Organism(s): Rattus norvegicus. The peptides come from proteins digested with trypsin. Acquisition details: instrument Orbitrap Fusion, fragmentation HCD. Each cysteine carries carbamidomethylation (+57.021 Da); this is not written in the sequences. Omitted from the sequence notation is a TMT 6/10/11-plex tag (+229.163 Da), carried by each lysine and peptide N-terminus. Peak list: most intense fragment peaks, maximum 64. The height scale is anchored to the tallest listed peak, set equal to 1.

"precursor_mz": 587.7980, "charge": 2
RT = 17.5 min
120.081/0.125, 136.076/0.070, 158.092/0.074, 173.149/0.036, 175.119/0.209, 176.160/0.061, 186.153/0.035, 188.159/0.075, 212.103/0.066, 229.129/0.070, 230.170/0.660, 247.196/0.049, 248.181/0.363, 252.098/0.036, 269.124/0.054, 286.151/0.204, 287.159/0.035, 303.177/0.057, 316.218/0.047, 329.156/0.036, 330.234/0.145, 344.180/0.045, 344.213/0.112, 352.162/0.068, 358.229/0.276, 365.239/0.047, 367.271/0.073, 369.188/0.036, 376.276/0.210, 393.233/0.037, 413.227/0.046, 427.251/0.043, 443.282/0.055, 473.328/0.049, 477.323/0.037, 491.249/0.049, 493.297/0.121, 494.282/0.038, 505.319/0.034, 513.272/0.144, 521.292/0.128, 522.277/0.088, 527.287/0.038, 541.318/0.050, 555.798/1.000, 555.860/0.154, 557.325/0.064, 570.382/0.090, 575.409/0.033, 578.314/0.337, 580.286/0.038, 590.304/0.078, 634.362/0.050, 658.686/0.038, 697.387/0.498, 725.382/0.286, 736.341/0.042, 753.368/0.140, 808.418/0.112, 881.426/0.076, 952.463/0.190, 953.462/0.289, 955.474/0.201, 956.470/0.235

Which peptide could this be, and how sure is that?
  QYGFM[Oxidation]QR | very high

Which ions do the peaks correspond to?
ion	m/z
prec-CH4SO++	555.798
cleaved tag	230.170
a4	697.387
b3	578.314
b4	725.382
b1	358.229
y1	175.119
y2-NH3	286.151
a1	330.234
y6-CH4SO	753.368
b2	521.292
Imm-F	120.081
a2	493.297
b5-CH4SO	808.418
y5-CH4SO	590.304
y1-NH3	158.092
Imm-Y	136.076
y2	303.177